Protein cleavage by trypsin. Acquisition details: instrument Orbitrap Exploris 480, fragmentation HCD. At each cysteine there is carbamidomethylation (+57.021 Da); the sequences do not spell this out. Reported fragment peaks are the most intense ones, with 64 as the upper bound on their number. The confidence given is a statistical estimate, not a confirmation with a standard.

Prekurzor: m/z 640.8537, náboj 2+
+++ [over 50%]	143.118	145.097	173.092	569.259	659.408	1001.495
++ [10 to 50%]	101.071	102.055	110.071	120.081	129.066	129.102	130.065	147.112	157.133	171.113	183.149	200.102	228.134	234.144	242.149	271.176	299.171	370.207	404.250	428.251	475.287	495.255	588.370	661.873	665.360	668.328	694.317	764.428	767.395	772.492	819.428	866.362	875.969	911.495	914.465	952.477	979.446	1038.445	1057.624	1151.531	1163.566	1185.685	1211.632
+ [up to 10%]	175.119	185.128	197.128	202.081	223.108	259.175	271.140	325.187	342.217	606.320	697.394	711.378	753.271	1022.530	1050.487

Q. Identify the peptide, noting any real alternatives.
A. AGLQFVGLANYK
Conf.: confident

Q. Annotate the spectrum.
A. [(101.071, "a2"), (120.081, "imm. F"), (129.066, "b2"), (129.102, "y1-H2O"), (147.112, "y1"), (242.149, "b3"), (370.207, "b4"), (495.255, "y4"), (665.360, "y6"), (764.428, "y7"), (911.495, "y8"), (1022.530, "y9-NH3")]
Likely co-fragmented peptide: TAIDEAHQGDIIAIAGLSK (3+), giving b2 173.092, y2 234.144, y4 404.250, y5 475.287, y6 588.370, y7 659.408, y8 772.492, b10 1038.445, y11 1057.624, b11 1151.531, y12 1185.685